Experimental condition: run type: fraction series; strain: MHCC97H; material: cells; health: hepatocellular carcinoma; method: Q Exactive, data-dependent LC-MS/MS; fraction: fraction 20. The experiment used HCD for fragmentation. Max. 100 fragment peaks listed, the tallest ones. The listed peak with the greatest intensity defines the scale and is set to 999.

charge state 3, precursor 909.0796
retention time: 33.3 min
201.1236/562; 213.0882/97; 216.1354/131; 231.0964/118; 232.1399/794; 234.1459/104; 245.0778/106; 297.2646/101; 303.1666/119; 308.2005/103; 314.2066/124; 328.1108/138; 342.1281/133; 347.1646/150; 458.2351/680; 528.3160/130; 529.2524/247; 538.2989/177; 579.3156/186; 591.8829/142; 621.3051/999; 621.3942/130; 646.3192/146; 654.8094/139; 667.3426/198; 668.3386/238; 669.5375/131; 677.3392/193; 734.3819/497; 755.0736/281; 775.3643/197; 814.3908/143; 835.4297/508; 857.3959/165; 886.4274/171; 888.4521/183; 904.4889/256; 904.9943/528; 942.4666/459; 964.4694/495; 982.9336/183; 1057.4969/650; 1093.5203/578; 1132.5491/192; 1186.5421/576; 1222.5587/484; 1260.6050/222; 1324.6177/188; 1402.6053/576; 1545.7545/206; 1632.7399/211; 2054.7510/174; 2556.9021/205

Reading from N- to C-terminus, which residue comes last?
That is histidine (H).

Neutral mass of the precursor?
2724.217 Da, from (m/z − 1.00728) × 3.

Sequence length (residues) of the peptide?
A total of 23 residues.

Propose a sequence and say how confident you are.
SLLSHEFQDETDTEEETLYSSKH 0.99

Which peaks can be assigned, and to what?
y4	458.24
y5	621.31
y6	734.38
y7	835.43
y8	964.47
y9	1093.52
y10	1222.56
b2	201.12
b3	314.21
b5	538.30
b6	667.34
b8	942.47
b9	1057.50
b9 2+	529.25
b10	1186.54
b12	1402.61
int(ET-H2O)	213.09
int(SK)	216.14
int(ET)	231.10
int(DE)	245.08
int(SSK)	303.17

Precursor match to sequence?
theoretical_mz=909.0752; error=+4.8 ppm.

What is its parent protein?
Carboxypeptidase D (CPD, O75976), residues 1358 to 1380.